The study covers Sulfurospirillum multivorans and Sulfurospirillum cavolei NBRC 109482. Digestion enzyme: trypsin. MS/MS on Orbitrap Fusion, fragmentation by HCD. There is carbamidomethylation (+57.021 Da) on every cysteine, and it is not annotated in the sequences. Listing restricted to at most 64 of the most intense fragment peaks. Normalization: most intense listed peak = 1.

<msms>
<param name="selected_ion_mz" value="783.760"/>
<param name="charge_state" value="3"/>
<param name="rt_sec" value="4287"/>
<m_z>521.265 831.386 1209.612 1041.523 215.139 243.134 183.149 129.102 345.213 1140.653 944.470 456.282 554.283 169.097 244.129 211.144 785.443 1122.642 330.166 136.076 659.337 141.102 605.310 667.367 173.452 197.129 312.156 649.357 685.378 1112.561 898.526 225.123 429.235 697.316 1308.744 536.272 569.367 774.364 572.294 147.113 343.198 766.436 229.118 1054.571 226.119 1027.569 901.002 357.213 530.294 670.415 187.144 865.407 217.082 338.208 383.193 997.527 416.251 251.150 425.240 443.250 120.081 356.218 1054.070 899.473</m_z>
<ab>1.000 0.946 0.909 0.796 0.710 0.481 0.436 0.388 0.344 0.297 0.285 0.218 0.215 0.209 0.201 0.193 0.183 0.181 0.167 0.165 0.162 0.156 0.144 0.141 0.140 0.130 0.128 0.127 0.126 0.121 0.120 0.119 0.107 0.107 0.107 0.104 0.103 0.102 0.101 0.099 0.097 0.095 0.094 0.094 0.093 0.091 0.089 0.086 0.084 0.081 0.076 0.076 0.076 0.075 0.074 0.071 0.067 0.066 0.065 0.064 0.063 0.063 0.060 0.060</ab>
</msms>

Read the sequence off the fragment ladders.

The 3+ precursor at m/z 783.760 corresponds to a neutral mass of 2348.258 Da.

Series: y; read from: C-terminus; start: water plus a proton (19.018):
y1 147.113: +128.095 = K
y3 345.213: +198.100 = a gap (could be P + T, in either order)
y4 416.251: +71.038 = A
y5 530.294: +114.043 = N
y6 659.337: +129.043 = E
y7 774.364: +115.027 = D
y8 831.386: +57.022 = G
y9 944.470: +113.084 = L/I
y10 1041.523: +97.053 = P
y11 1112.561: +71.038 = A
y12 1209.612: +97.051 = P
Taking the last y ion from MH+ leaves 1139.65 = a stretch that the mass alone does not identify

b ladder, starting at 1.007 for a proton, read from the N-terminus:
b2 243.134: +242.127 = a gap (could be E + L/I, or K + N, in either order)
b3 356.218: +113.084 = L/I
b5 572.294: +216.076 = a gap (could be D + T, or E + S, in either order)
b6 685.378: +113.084 = L/I
b8 899.473: +214.095 = a gap (could be D + V, in either order)
b9 1027.569: +128.096 = K
b10 1140.653: +113.084 = L/I
b12 1308.744: +168.091 = a gap (could be A + P, in either order)

The steps fix [gap 242.127]L[gap 216.076]L[gap 214.095]KLPAPLGDENA[gap 198.100]K, where a mass stands for residues that they leave open. Any L could be I.

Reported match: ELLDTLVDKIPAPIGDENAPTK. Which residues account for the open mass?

EL weighs 242.127, for the gap of 242.127.
DT weighs 216.075, for the gap of 216.076.
VD weighs 214.095, for the gap of 214.095.
PT weighs 198.100, for the gap of 198.100.
Its calculated mass is 2348.248 Da, and the precursor gives 2348.258.

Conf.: 0.99
Peak labels: y1 = 147.11; y3 = 345.21; y4 = 416.25; y5 = 530.29; y6 = 659.34; y7 = 774.36; y8 = 831.39; y9 = 944.47; y10 = 1041.52; y10^2 = 521.27; y11 = 1112.56; y12 = 1209.61; y12^2 = 605.31; y19^2 = 997.53; y20^2 = 1054.07; b2 = 243.13; b3 = 356.22; b5 = 572.29; b6 = 685.38; b8 = 899.47; b9 = 1027.57; b10 = 1140.65; b12 = 1308.74; y1-H2O = 129.10; b2-H2O = 225.12; b3-H2O = 338.21; b5-H2O = 554.28; b6-H2O = 667.37; b7-H2O = 766.44; b10-H2O = 1122.64; a2 = 215.14; int PA-CO = 141.10; int PA = 169.10; int IP-CO = 183.15; int IP = 211.14; int DT = 217.08; int LD = 229.12; int DK = 244.13; int LDT-H2O = 312.16; int LDT = 330.17; int VDK = 343.20; int DKI = 357.21; int PIGD = 383.19; int DTLV = 429.24; int LLDT = 443.25; int LVDK = 456.28; y20^2+i = 1054.57